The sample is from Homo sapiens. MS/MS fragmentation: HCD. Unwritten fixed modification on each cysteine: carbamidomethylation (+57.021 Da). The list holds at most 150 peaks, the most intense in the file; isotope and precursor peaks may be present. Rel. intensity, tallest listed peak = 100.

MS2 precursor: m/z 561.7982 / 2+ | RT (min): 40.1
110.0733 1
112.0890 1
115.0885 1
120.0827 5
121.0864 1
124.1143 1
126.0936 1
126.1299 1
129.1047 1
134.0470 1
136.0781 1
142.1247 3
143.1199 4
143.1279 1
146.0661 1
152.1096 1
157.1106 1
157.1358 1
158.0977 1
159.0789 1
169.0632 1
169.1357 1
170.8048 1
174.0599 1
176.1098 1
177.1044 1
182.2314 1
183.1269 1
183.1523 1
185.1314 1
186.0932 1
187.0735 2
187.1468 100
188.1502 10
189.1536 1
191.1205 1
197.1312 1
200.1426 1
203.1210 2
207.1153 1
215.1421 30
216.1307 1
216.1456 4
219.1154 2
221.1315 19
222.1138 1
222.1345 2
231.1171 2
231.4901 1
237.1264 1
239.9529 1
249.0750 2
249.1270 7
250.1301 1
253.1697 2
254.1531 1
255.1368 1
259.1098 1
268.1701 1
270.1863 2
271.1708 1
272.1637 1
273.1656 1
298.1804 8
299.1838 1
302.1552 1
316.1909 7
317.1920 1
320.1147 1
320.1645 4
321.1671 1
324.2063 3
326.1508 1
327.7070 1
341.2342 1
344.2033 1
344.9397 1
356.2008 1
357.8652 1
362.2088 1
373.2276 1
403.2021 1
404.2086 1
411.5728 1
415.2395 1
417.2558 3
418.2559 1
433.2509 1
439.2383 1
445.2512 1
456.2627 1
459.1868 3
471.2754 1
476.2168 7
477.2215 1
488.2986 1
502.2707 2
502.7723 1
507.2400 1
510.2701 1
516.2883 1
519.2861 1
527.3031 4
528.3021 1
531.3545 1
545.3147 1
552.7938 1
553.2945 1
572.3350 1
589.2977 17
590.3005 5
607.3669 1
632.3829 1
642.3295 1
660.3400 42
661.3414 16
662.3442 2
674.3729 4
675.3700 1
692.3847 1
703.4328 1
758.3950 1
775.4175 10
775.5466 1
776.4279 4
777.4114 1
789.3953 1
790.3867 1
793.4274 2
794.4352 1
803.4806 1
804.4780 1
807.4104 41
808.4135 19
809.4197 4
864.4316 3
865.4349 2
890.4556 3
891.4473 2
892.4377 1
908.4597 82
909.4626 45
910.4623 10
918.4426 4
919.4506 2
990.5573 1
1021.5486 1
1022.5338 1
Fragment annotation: a(2) (187.1468), y(8) (908.4597), y(8) 13C (909.4626), y(6) (660.3400), y(7) (807.4104), b(2) (215.1421), y(7) 13C (808.4135), internal-TF-CO (221.1315), y(5) (589.2977), y(6) 13C (661.3414), y(8) 13C2 (910.4623), a(2) 13C (188.1502), b(3)-H2O (298.1804), b(3) (316.1909), y(4) (476.2168), internal-TF (249.1270), immonium F (120.0827), y(5) 13C (590.3005), internal-TFA (320.1645), y(7) 13C2 (809.4197), b(2) 13C (216.1456), y(8)-H2O (890.4556), y(4)-NH3 (459.1868), internal-TF-CO 13C (222.1345), y(6) 13C2 (662.3442), internal-TF-H2O (231.1171), y(2) (249.0750), internal-AD (187.0735), internal-FA (219.1154), y(9)-H2O^2 (502.2707), b(4)-H2O (445.2512), y(4) 13C (477.2215), y(1) (134.0470), y(9) (1021.5486), internal-AL (185.1314), b(5)-H2O (516.2883), internal-FA-CO (191.1205), b(3) 13C (317.1920), internal-LRAD (456.2627), internal-TF 13C (250.1301), b(2)-H2O (197.1312), internal-ALR (341.2342), internal-AL-CO (157.1358), y(6)-H2O (642.3295), b(7) (803.4806), y(3) (320.1147), b(7) 13C (804.4780), internal-TFA-H2O (302.1552), b(3)-H2O 13C (299.1838), y(7)-NH3 (790.3867), internal-LTFA (433.2509), y(7)-H2O (789.3953), precursor-H2O^2 (552.7938), internal-TFA 13C (321.1671), y(9)-H2O^2 13C (502.7723), internal-AD-CO (159.0789), a(2) 13C2 (189.1536), immonium F 13C (121.0864), immonium R-NH3 (112.0890)
Match: TLTFALRADD
Estimated confidence: 99%
Close rivals: none in contention
PTMs: none
Precursor mass error: +9.0 ppm
Explained intensity: 85%
Backbone bonds with an ion: 9 of 9
From protein: m7GpppX diphosphatase (DCPS, Q96C86)
Species: Homo sapiens
Order not fixed by the main ion series: none